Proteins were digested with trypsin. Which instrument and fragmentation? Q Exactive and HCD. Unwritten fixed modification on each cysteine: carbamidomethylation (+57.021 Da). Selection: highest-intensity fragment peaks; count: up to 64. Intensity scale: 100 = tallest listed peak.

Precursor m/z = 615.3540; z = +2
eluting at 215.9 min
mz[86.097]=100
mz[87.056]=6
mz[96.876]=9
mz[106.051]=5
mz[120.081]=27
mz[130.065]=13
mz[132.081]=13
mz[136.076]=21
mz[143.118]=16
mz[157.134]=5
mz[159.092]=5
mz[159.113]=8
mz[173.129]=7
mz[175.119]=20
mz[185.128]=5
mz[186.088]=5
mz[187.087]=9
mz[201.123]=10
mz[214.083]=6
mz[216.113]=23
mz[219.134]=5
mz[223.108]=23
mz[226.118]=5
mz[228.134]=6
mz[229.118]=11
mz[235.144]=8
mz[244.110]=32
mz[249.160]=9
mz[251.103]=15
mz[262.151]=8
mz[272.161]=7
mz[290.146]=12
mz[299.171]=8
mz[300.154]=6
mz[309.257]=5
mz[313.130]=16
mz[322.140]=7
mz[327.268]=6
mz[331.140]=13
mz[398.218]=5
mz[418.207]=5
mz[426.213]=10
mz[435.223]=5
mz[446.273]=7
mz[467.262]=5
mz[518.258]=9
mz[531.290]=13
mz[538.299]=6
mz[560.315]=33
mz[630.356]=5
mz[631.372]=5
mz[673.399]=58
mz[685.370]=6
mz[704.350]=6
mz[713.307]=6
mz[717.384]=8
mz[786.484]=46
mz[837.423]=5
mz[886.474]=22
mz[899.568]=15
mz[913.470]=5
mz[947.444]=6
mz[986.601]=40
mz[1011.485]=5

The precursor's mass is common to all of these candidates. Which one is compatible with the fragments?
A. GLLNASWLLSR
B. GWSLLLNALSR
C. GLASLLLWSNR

B - GWSLLLNALSR. Matched b and y ions stand at 2 for A, 10 for B and 1 for C.

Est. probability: 0.99
Matched peaks: [(86.097, "immonium L/I"), (87.056, "immonium N"), (157.134, "internal AL-CO"), (159.092, "immonium W"), (173.129, "internal SL-CO"), (175.119, "y1"), (185.128, "internal AL"), (186.088, "internal NA"), (201.123, "internal SL"), (216.113, "a2"), (228.134, "internal LN"), (244.110, "b2"), (262.151, "y2"), (272.161, "internal ALS"), (299.171, "internal LNA"), (313.130, "b3-H2O"), (331.140, "b3"), (426.213, "b4-H2O"), (446.273, "y4"), (560.315, "y5"), (673.399, "y6"), (786.484, "y7"), (899.568, "y8"), (986.601, "y9")]
Probable co-eluting peptide: YVSYALLAGDASVLQDR, charge 3, m/z 614.32; its peaks: y2 290.146, y3 418.207, y4 531.290, y5 630.356, y6 717.384